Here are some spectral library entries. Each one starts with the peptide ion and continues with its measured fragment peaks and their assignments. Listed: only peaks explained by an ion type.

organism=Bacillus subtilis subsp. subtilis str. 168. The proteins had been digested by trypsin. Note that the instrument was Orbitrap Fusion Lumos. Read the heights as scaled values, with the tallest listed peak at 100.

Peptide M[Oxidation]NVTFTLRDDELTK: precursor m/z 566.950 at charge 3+
-----
pk 129.102 14 (y1-H2O)
pk 130.086 4 (y1-NH3)
pk 147.113 9 (y1)
pk 198.087 7 (b2-CH4SO)
pk 245.059 4 (b2-NH3)
pk 248.160 13 (y2)
pk 262.085 18 (b2)
pk 297.155 10 (b3-CH4SO)
pk 361.154 22 (b3)
pk 361.245 4 (y3)
pk 545.617 47 (parent-CH4SO+++)
pk 545.791 6 (y9++)
pk 545.951 60 (parent-CH4SO+++ 13C)
pk 561.275 42 (parent-NH3+++)
pk 561.609 49 (parent-NH3+++ 13C)
pk 619.325 42 (y10++)
pk 660.844 5 (y11-H2O++)
pk 669.848 100 (y11++)
pk 719.383 58 (y12++)
pk 776.404 27 (y13++)
-----
Probability correct: 99%

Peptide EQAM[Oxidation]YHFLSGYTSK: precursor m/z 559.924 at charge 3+
-----
pk 120.081 10 (immonium F)
pk 129.102 4 (y1-H2O)
pk 136.075 5 (immonium Y)
pk 147.113 5 (y1)
pk 234.145 4 (y2)
pk 240.098 54 (b2-H2O)
pk 258.109 6 (b2)
pk 311.135 31 (b3-H2O)
pk 335.192 9 (y3)
pk 458.171 19 (b4-H2O)
pk 498.257 5 (y4)
pk 516.911 4 (y13+++)
pk 520.264 21 (y9++)
pk 553.242 4 (b9-H2O++)
pk 553.921 70 (parent-H2O+++)
pk 554.255 79 (parent-H2O+++ 13C)
pk 555.278 19 (y5)
pk 601.796 47 (y10++)
pk 642.310 45 (y6)
pk 675.314 56 (y11++)
pk 678.832 6 (y12-CH4SO++)
pk 679.335 9 (y12-CH4SO++ 13C)
pk 710.833 100 (y12++)
pk 755.394 12 (y7)
pk 766.349 6 (y13-NH3++)
pk 902.463 11 (y8)
pk 905.361 6 (b7-H2O)
-----
Probability correct: 99%

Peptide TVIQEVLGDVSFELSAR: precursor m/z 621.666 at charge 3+
-----
pk 173.128 12 (a2)
pk 175.119 5 (y1)
pk 201.123 15 (b2)
pk 207.113 7 (int(SF-CO))
pk 235.108 5 (int(SF))
pk 246.156 9 (y2)
pk 286.139 11 (int(LGD))
pk 314.208 6 (b3)
pk 333.188 34 (y3)
pk 361.696 5 (y6++)
pk 371.193 8 (int(IQE))
pk 405.211 14 (y7++)
pk 442.265 6 (b4)
pk 446.272 36 (y4)
pk 553.298 5 (b5-H2O)
pk 571.308 28 (b5)
pk 575.315 55 (y5)
pk 615.663 5 (parent-H2O+++)
pk 615.994 9 (parent-NH3+++)
pk 652.365 14 (b6-H2O)
pk 670.377 31 (b6)
pk 704.373 6 (y6-H2O)
pk 722.383 59 (y6)
pk 775.396 7 (y14++)
pk 783.461 12 (b7)
pk 791.405 6 (y7-H2O)
pk 809.415 100 (y7)
pk 840.481 5 (b8)
pk 908.482 8 (y8)
pk 955.509 41 (b9)
pk 1080.530 15 (y10)
pk 1123.601 7 (b11-H2O)
-----
Probability correct: 99%